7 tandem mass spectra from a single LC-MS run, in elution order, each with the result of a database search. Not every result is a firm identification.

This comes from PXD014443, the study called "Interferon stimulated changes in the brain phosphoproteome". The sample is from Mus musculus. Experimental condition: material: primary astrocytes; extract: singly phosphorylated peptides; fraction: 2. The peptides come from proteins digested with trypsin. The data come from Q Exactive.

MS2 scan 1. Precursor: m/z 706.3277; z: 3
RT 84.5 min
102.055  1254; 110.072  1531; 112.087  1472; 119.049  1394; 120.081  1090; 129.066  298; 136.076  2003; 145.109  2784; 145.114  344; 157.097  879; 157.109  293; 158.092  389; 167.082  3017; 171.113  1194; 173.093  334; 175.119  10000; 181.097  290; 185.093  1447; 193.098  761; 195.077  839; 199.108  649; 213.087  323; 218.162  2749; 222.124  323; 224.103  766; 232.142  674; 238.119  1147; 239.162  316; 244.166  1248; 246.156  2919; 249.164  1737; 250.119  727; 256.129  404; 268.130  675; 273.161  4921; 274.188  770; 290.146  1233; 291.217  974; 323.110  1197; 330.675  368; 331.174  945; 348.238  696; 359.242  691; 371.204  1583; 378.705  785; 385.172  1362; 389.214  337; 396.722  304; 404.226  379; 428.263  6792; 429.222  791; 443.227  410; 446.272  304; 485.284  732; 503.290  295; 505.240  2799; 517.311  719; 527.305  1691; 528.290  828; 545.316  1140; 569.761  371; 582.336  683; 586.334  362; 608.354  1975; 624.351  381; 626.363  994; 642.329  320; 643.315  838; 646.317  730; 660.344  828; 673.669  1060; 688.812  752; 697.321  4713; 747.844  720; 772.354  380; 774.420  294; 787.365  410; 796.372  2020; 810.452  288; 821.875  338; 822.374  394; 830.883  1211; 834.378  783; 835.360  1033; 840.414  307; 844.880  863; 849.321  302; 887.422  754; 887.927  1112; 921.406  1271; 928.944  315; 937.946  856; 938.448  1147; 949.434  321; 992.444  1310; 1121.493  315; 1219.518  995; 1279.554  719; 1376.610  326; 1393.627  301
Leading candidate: (itraq4)-TLSPT(ph)PSAEGYQ(deam)DVRDR
Probability correct: 0.90
Other candidates: n/a
PTMs: an iTRAQ 4-plex tag on the N-terminus, phosphorylation on T5 and deamidation on Q12 | Theoretical neutral mass: 2115.9596 Da | Source protein: Actin-binding LIM protein 1 (Ablim1, Q8K4G5) | Species: Mus musculus
Assignments:
| m/z | ion |
|---|---|
| 102.055 | immonium E |
| 112.087 | immonium R-NH3 |
| 136.076 | immonium Y |
| 145.109 | whole tag |
| 157.097 | SP-CO internal |
| 157.109 | y(1)-H2O |
| 158.092 | y(1)-NH3 |
| 167.082 | SP-H2O internal |
| 175.119 | y(1) |
| 185.093 | SP internal |
| 218.162 | a(1) |
| 238.119 | PSA-H2O internal |
| 246.156 | b(1) |
| 256.129 | PSA internal |
| 273.161 | y(4)++ |
| 290.146 | y(2) |
| 330.675 | y(5)++ |
| 359.242 | b(2) |
| 371.204 | DVR internal |
| 385.172 | PSAE internal |
| 428.263 | b(3)-H2O |
| 429.222 | y(3)-NH3 |
| 446.272 | b(3) |
| 505.240 | y(8)++ |
| 527.305 | y(4)-H2O |
| 528.290 | y(4)-NH3 |
| 545.316 | y(4) |
| 569.761 | y(9)++ |
| 626.363 | b(5)-H3PO4 |
| 642.329 | y(5)-H2O |
| 643.315 | y(5)-NH3 |
| 660.344 | y(5) |
| 673.669 | p-H3PO4+++ |
| 688.812 | y(12)-NH3++ |
| 697.321 | y(12)++ |
| 772.354 | y(6)-NH3 |
| 787.365 | y(14)-H3PO4++ |
| 810.452 | b(7)-H3PO4 |
| 830.883 | y(15)-H3PO4++ |
| 887.422 | y(16)-H3PO4++ |
| 887.927 | y(16)-H3PO4++ iso1 |
| 992.444 | y(8)-NH3 |
| 1121.493 | y(9)-NH3 |
| 1279.554 | y(11)-NH3 |
| 1376.610 | y(12)-NH3 |
| 1393.627 | y(12) |

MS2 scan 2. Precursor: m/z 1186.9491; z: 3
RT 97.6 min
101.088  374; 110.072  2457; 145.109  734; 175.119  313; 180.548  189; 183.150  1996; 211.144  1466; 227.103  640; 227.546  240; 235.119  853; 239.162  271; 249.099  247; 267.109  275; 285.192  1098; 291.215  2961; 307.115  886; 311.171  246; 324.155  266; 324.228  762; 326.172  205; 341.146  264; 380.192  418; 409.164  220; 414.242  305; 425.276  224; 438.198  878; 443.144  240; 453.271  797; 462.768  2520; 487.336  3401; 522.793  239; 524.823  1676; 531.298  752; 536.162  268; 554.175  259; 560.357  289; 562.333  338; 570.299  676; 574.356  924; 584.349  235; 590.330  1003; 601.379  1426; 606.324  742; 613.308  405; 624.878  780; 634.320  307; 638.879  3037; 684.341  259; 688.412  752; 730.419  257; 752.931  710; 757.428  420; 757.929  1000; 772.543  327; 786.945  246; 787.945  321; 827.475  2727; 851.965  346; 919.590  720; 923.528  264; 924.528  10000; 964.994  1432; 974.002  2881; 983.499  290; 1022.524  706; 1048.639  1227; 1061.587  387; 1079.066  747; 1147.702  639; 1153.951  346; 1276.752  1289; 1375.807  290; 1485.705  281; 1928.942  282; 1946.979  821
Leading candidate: (itraq4)-K(itraq4)K(itraq4)TEEVEVES(ph)EEDPILEHPPENPVK(itraq4) selected as M+1
Probability correct: 0.99
Other candidates: n/a
PTMs: an iTRAQ 4-plex tag on the N-terminus, an iTRAQ 4-plex tag on K1, an iTRAQ 4-plex tag on K2, phosphorylation on S10 and an iTRAQ 4-plex tag on K25 | Theoretical neutral mass: 3556.8037 Da | Source protein: Protein IMPACT (Impact, O55091) | Species: Mus musculus
Assignments:
| m/z | ion |
|---|---|
| 110.072 | immonium H |
| 145.109 | whole tag |
| 183.150 | PI-CO internal |
| 211.144 | PI internal |
| 227.103 | PE internal |
| 235.119 | HP internal |
| 249.099 | EH-H2O internal |
| 267.109 | EH internal |
| 291.215 | y(1) |
| 311.171 | NPV internal |
| 324.155 | PPE internal |
| 324.228 | PIL internal |
| 326.172 | DPI internal |
| 341.146 | PEN internal |
| 380.192 | LEH internal |
| 414.242 | y(6)++ |
| 438.198 | PPEN internal |
| 453.271 | PILE internal |
| 462.768 | y(7)++ |
| 487.336 | y(3) |
| 524.823 | b(5)++ |
| 531.298 | y(8)++ |
| 574.356 | b(6)++ |
| 584.349 | y(4)-NH3 |
| 590.330 | PILEH internal |
| 601.379 | y(4) |
| 634.320 | PPENPV internal |
| 638.879 | b(7)++ |
| 688.412 | b(8)++ |
| 730.419 | y(5) |
| 752.931 | b(9)++ |
| 757.428 | y(12)++ |
| 757.929 | y(12)++ iso1 |
| 772.543 | b(3)-H2O |
| 827.475 | y(6) |
| 851.965 | b(11)-H3PO4++ |
| 919.590 | b(4) |
| 924.528 | y(7) |
| 974.002 | b(13)-H3PO4++ |
| 1022.524 | b(14)-H3PO4++ |
| 1048.639 | b(5) |
| 1061.587 | y(8) |
| 1079.066 | b(15)-H3PO4++ |
| 1147.702 | b(6) |
| 1153.951 | p-H3PO4+++ |
| 1276.752 | b(7) |
| 1375.807 | b(8) |
| 1946.979 | b(13)-H3PO4 |

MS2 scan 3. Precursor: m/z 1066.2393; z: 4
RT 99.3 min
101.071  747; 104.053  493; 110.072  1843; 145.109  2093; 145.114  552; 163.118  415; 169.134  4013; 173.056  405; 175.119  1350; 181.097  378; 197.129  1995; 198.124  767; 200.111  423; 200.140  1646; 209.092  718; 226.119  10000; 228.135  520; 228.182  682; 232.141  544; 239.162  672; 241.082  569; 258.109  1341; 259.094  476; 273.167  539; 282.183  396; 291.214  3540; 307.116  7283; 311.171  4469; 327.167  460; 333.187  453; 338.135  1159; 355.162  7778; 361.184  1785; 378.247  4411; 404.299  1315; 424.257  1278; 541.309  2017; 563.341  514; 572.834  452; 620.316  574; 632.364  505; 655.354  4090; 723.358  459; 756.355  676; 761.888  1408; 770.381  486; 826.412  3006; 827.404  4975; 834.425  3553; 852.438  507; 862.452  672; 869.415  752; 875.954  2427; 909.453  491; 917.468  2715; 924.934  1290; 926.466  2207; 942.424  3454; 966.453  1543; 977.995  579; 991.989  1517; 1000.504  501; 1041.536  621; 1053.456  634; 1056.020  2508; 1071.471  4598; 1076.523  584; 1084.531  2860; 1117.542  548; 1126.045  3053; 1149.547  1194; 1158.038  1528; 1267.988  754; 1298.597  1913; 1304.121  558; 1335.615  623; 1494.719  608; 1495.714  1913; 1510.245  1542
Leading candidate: (itraq4)-RYVSSDGT(ph)EK(itraq4)EEVTMQGM(ox)PQEPVNIEDGDNYSK(itraq4) selected as M+1
Probability correct: 0.98
Other candidates: n/a
PTMs: an iTRAQ 4-plex tag on the N-terminus, phosphorylation on T8, an iTRAQ 4-plex tag on K10, oxidation on M18 and an iTRAQ 4-plex tag on K33 | Theoretical neutral mass: 4259.9241 Da | Source protein: Ankyrin-2 (Ank2, Q8C8R3) | Species: Mus musculus
Assignments:
| m/z | ion |
|---|---|
| 101.071 | immonium Q |
| 104.053 | immonium M |
| 145.109 | whole tag |
| 169.134 | PV-CO internal |
| 173.056 | DG internal |
| 197.129 | PV internal |
| 198.124 | PQ-CO internal |
| 200.140 | NI-CO internal |
| 226.119 | PQ internal |
| 228.135 | NI internal |
| 241.082 | EE-H2O internal |
| 258.109 | QE internal |
| 259.094 | EE internal |
| 273.167 | b(3)-H2O++ |
| 291.214 | y(1) |
| 311.171 | PVN internal |
| 355.162 | PQE internal |
| 378.247 | y(2) |
| 424.257 | PVNI internal |
| 541.309 | y(3) |
| 563.341 | b(3) |
| 632.364 | b(4)-H2O |
| 655.354 | y(4) |
| 761.888 | b(11)-H3PO4++ |
| 770.381 | y(5) |
| 826.412 | b(12)-H3PO4++ |
| 827.404 | y(6) |
| 834.425 | b(6)-H2O |
| 852.438 | b(6) |
| 909.453 | b(7) |
| 924.934 | b(13)++ |
| 926.466 | b(14)-H3PO4++ |
| 942.424 | y(7) |
| 966.453 | b(14)-H2O++ |
| 991.989 | b(15)-H3PO4++ |
| 1053.456 | y(8)-H2O |
| 1056.020 | b(16)-H3PO4++ |
| 1071.471 | y(8) |
| 1084.531 | b(17)-H3PO4++ |
| 1158.038 | b(18)-H3PO4++ |
| 1298.597 | y(10) |
| 1494.719 | y(12) |
| 1495.714 | y(12) iso1 |

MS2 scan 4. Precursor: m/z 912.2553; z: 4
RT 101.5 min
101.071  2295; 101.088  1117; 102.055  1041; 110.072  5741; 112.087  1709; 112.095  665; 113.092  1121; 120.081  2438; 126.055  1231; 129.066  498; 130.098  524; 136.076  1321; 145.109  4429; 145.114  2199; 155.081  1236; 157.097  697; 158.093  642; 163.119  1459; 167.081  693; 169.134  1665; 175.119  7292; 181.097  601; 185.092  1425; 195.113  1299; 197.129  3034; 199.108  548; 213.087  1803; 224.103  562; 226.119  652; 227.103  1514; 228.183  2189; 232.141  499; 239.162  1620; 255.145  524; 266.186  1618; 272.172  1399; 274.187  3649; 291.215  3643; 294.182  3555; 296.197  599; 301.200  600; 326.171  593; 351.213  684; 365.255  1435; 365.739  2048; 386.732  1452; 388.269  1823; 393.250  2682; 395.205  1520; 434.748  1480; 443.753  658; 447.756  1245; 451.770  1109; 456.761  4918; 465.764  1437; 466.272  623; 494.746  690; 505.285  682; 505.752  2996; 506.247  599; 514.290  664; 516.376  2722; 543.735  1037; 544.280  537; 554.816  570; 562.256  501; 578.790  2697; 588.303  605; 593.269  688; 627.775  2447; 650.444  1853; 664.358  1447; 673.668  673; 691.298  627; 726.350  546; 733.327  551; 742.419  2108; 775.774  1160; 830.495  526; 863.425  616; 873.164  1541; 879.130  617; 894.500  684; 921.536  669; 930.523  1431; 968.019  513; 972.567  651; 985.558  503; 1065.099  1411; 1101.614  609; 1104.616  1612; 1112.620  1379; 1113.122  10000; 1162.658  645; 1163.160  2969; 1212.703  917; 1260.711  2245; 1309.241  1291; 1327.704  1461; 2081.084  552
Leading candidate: (itraq4)-NK(itraq4)TS(ph)AASPPVVPSAEQPRPIVEEELSK(itraq4)K(itraq4) selected as M+1
Probability correct: 0.55
Other candidates: (itraq4)-NK(itraq4)T(ph)SAASPPVVPSAEQPRPIVEEELSK(itraq4)K(itraq4) selected as M+1 (confidence 0.30); anything else (confidence 0.15)
Source protein: Protein phosphatase inhibitor 2 (Ppp1r2, Q9DCL8) | Species: Mus musculus
Assignments, taking the likeliest candidate:
| m/z | ion |
|---|---|
| 101.071 | immonium Q |
| 102.055 | immonium E |
| 112.087 | immonium R-NH3 |
| 145.109 | whole tag |
| 274.187 | y(1)-NH3 |
| 291.215 | y(1) |
| 294.182 | PPV internal |
| 296.197 | PVV internal |
| 351.213 | b(4)-H3PO4++ |
| 386.732 | b(5)-H3PO4++ |
| 393.250 | PPVV internal |
| 465.764 | b(7)-H3PO4++ |
| 505.752 | b(7)-H2O++ |
| 514.290 | b(8)-H3PO4++ |
| 650.444 | y(3) |
| 742.419 | y(17)+++ |
| 873.164 | y(21)+++ |
| 930.523 | b(7)-H3PO4 |
| 985.558 | y(14)++ |
| 1104.616 | y(17)-NH3++ |
| 1113.122 | y(17)++ |
| 1162.658 | y(18)++ |
| 1163.160 | y(18)++ iso1 |
| 1260.711 | y(20)++ |
| 1309.241 | y(21)++ |

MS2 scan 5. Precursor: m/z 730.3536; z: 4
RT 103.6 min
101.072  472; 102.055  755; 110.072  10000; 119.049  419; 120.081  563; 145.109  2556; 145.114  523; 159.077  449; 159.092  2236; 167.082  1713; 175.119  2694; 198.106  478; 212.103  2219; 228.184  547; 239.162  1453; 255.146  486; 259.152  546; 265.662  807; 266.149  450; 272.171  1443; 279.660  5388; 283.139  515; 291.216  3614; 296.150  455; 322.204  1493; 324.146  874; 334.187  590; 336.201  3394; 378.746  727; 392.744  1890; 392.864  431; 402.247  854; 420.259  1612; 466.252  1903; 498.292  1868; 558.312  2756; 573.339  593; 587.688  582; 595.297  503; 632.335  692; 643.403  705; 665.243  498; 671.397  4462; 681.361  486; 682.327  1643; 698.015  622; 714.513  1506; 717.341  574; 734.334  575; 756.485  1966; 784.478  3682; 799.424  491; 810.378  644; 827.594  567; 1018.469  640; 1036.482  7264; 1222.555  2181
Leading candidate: (itraq4)-RQELLPNAES(ph)PVHWPEQSEGHPR selected as M+1
Probability correct: 0.99
Other candidates: n/a
PTMs: an iTRAQ 4-plex tag on the N-terminus and phosphorylation on S10 | Theoretical neutral mass: 2916.3790 Da | Source protein: Mediator of RNA polymerase II transcription subunit 26 (Med26, Q7TN02) | Species: Mus musculus
Assignments:
| m/z | ion |
|---|---|
| 101.072 | immonium Q |
| 102.055 | immonium E |
| 110.072 | immonium H |
| 145.109 | whole tag |
| 159.092 | immonium W |
| 175.119 | y(1) |
| 212.103 | PN internal |
| 255.146 | y(2)-NH3 |
| 272.171 | y(2) |
| 279.660 | b(3)++ |
| 283.139 | PNA internal |
| 296.150 | HW-CO internal |
| 324.146 | HW internal |
| 334.187 | PVH internal |
| 336.201 | b(4)++ |
| 392.744 | b(5)++ |
| 466.252 | y(4) |
| 498.292 | b(7)++ |
| 558.312 | b(3) |
| 595.297 | y(5) |
| 643.403 | a(4) |
| 671.397 | b(4) |
| 682.327 | y(6) |
| 756.485 | a(5) |
| 784.478 | b(5) |
| 1018.469 | y(9)-H2O |
| 1036.482 | y(9) |
| 1222.555 | y(10) |

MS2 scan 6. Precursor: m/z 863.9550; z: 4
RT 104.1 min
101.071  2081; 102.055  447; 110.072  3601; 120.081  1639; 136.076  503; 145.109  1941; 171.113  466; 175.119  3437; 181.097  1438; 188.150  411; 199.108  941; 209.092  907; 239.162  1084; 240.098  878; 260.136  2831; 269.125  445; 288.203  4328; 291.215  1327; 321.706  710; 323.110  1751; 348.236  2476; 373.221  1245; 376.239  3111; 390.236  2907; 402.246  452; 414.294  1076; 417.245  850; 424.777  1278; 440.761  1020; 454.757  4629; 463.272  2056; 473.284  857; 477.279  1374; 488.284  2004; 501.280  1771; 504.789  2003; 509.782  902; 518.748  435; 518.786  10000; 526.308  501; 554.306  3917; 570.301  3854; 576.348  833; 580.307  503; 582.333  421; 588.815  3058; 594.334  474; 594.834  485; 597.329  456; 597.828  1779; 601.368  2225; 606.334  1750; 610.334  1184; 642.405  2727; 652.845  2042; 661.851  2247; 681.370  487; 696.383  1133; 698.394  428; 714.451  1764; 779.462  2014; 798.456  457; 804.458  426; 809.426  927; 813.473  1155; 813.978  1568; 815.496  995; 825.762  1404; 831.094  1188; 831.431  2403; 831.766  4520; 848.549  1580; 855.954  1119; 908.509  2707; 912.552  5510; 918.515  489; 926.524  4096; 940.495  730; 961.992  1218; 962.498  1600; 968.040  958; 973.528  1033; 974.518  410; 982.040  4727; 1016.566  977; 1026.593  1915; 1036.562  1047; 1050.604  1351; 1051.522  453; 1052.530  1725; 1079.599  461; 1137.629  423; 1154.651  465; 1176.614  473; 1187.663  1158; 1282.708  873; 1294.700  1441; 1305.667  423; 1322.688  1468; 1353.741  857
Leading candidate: (itraq4)-LRVEHEQASQPT(ph)PEK(itraq4)AQQNPTLLAELR selected as M+1
Probability correct: 0.99
Other candidates: n/a
PTMs: an iTRAQ 4-plex tag on the N-terminus, phosphorylation on T12 and an iTRAQ 4-plex tag on K15 | Theoretical neutral mass: 3450.7864 Da | Source protein: Dystrobrevin alpha (Dtna, Q9D2N4) | Species: Mus musculus
Assignments:
| m/z | ion |
|---|---|
| 101.071 | immonium Q |
| 102.055 | immonium E |
| 110.072 | immonium H |
| 145.109 | whole tag |
| 171.113 | PT-CO internal |
| 175.119 | y(1) |
| 181.097 | PT-H2O internal |
| 199.108 | PT internal |
| 288.203 | y(2) |
| 321.706 | b(4)++ |
| 390.236 | b(5)++ |
| 402.246 | EK(itraq4) internal |
| 414.294 | b(2) |
| 417.245 | y(3) |
| 454.757 | b(6)++ |
| 473.284 | EK(itraq4)A internal |
| 488.284 | y(4) |
| 509.782 | b(7)-H2O++ |
| 518.786 | b(7)++ |
| 554.306 | b(8)++ |
| 588.815 | b(9)-H2O++ |
| 601.368 | y(5) |
| 642.405 | b(4) |
| 652.845 | b(10)-H2O++ |
| 661.851 | b(10)++ |
| 698.394 | PEK(itraq4)AQ internal |
| 714.451 | y(6) |
| 779.462 | b(5) |
| 813.473 | y(13)++ |
| 813.978 | y(13)++ iso1 |
| 815.496 | y(7) |
| 908.509 | b(6) |
| 912.552 | y(8) |
| 926.524 | y(15)++ |
| 968.040 | y(16)-H3PO4++ |
| 1016.566 | y(17)-H3PO4++ |
| 1026.593 | y(9) |
| 1036.562 | b(7) |
| 1137.629 | y(10)-NH3 |
| 1154.651 | y(10) |
| 1176.614 | b(9)-H2O |
| 1282.708 | y(11) |
| 1294.700 | a(10) |
| 1305.667 | b(10)-NH3 |
| 1322.688 | b(10) |
| 1353.741 | y(12) |

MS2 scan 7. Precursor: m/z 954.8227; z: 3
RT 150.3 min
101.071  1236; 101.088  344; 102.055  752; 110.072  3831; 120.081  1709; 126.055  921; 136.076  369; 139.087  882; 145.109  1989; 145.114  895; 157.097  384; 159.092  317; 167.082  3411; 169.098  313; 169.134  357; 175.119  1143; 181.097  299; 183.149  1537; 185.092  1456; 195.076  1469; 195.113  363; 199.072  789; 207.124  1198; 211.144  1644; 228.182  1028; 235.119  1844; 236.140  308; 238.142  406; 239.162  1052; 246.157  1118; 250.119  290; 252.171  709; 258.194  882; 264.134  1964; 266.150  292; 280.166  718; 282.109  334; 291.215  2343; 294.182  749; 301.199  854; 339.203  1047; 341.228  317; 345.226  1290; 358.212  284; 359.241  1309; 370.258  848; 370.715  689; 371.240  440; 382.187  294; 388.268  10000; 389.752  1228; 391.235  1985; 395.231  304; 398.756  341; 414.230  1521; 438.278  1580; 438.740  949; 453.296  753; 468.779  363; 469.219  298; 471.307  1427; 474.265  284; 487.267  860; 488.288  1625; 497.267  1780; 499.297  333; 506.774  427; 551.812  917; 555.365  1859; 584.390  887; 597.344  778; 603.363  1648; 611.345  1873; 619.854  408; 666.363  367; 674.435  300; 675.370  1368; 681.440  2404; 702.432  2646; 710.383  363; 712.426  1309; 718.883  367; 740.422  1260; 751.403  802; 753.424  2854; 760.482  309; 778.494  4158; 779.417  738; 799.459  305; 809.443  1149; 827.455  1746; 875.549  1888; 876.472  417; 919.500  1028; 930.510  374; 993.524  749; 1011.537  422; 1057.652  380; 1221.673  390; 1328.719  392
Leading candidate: (itraq4)-LTPFHSPSPLQSTALS(ph)PPPLT(ph)PK(itraq4) selected as M+1
Probability correct: 0.90
Other candidates: (itraq4)-LTPFHSPSPLQST(ph)ALSPPPLT(ph)PK(itraq4) selected as M+1 (confidence 0.05)
PTMs: an iTRAQ 4-plex tag on the N-terminus, phosphorylation on S16, phosphorylation on T21 and an iTRAQ 4-plex tag on K23 | Theoretical neutral mass: 2860.4421 Da | Source protein: Dedicator of cytokinesis protein 5 (Dock5, B2RY04) | Species: Mus musculus
Assignments, taking the likeliest candidate:
| m/z | ion |
|---|---|
| 101.071 | immonium Q |
| 110.072 | immonium H |
| 120.081 | immonium F |
| 145.109 | whole tag |
| 157.097 | SP-CO internal |
| 167.082 | SP-H2O internal |
| 183.149 | PL-CO internal |
| 185.092 | SP internal |
| 195.113 | PP internal |
| 211.144 | PL internal |
| 258.194 | b(1) |
| 291.215 | y(1) |
| 339.203 | PLQ internal |
| 341.228 | b(2)-H2O |
| 359.241 | b(2) |
| 370.258 | y(2)-H2O |
| 370.715 | b(5)++ |
| 371.240 | y(2)-NH3 |
| 382.187 | PFH internal |
| 388.268 | y(2) |
| 389.752 | y(6)-H3PO4++ |
| 395.231 | PSPL internal |
| 414.230 | b(6)++ |
| 438.740 | y(6)++ |
| 469.219 | PFHS internal |
| 471.307 | y(3)-H3PO4 |
| 487.267 | y(7)++ |
| 497.267 | b(8)-H2O++ |
| 584.390 | y(4)-H3PO4 |
| 603.363 | b(4) |
| 611.345 | b(10)++ |
| 666.363 | b(11)-H2O++ |
| 675.370 | b(11)++ |
| 681.440 | y(5)-H3PO4 |
| 712.426 | a(5) |
| 718.883 | b(12)++ |
| 740.422 | b(5) |
| 778.494 | y(6)-H3PO4 |
| 779.417 | y(5) |
| 799.459 | a(6) |
| 809.443 | b(6)-H2O |
| 827.455 | b(6) |
| 875.549 | y(7)-H3PO4 |
| 876.472 | y(6) |
| 993.524 | b(8)-H2O |
| 1011.537 | b(8) |
| 1221.673 | b(10) |